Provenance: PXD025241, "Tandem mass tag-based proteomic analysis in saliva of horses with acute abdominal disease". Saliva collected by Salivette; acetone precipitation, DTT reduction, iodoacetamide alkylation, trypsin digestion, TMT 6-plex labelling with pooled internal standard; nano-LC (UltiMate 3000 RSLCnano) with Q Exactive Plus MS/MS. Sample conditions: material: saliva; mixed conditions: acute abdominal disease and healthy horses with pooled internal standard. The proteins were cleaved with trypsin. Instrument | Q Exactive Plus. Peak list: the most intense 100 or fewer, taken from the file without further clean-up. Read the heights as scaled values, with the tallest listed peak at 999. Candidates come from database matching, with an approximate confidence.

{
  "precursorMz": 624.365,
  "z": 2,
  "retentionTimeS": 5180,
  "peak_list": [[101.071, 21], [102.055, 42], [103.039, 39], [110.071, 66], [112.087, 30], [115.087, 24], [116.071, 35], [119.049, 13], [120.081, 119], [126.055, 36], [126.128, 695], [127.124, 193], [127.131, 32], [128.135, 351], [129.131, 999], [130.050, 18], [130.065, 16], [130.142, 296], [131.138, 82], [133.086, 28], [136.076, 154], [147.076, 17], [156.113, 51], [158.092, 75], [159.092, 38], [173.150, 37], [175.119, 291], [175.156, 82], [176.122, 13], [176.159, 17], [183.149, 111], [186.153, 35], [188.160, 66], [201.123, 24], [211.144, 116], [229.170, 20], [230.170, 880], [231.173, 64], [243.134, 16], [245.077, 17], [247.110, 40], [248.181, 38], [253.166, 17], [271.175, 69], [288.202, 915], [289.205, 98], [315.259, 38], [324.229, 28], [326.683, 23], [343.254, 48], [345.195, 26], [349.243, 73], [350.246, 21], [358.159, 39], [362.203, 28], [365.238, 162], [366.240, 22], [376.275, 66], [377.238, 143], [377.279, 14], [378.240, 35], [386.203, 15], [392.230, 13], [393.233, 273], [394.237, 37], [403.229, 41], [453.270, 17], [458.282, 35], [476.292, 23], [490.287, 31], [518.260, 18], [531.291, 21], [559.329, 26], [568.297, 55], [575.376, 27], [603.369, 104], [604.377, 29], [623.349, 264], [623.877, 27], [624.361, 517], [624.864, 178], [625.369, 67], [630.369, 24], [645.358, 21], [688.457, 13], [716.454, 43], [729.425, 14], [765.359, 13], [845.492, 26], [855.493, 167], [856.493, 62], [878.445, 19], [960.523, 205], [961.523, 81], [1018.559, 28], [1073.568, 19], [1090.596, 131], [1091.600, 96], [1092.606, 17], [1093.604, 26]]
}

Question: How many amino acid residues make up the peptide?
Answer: It contains 8 residues.

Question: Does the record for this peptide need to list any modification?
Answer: Yes. Modification(s): a TMT 6/10/11-plex tag on the N-terminus.

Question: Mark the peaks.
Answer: 175.119 [y1] | 288.202 [y2] | 403.229 [y3] | 645.358 [y5] | 855.493 [y7] | 393.233 [b1] | 490.287 [b2] | 603.369 [b3] | 716.454 [b4] | 845.492 [b5] | 960.523 [b6] | 158.092 [y1-NH3] | 271.175 [y2-NH3] | 386.203 [y3-NH3] | 365.238 [a1] | 575.376 [a3] | 688.457 [a4] | 624.361 [prec(2+)] | 183.149 [PL-CO internal] | 211.144 [PL internal] | 243.134 [IE internal] | 245.077 [ED internal] | 324.229 [PLI internal] | 358.159 [IED internal] | 453.270 [PLIE internal] | 568.297 [PLIED internal] | 102.055 [imm. E] | 112.087 [imm. R-NH3] | 136.076 [imm. Y] | 230.170 [intact tag] | 126.128 [tag reporter] | 127.124 [tag reporter] | 127.131 [tag reporter] | 128.135 [tag reporter] | 129.131 [tag reporter] | 130.142 [tag reporter] | 131.138 [tag reporter] | 176.122 [y1 isotope] | 231.173 [intact tag isotope] | 289.205 [y2 isotope] | 366.240 [a1 isotope] | 394.237 [b1 isotope] | 604.377 [b3 isotope] | 624.864 [prec(2+) isotope] | 625.369 [prec(2+) 2nd isotope] | 856.493 [y7 isotope] | 961.523 [b6 isotope]

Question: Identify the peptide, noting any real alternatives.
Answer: [TMT6plex]-YPLIEDLR
Certainty: 0.85
Lower-ranked matches: [TMT6plex]-YPIIEDLR 0.10

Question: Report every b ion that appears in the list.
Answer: b1, b2, b3, b4, b5 and b6.

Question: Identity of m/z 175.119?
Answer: At m/z 175.119: y1, corresponding to the last residue (R), charge 1+.

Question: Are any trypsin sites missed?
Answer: The peptide contains none.

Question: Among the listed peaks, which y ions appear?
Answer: y1, y2, y3, y5 and y7.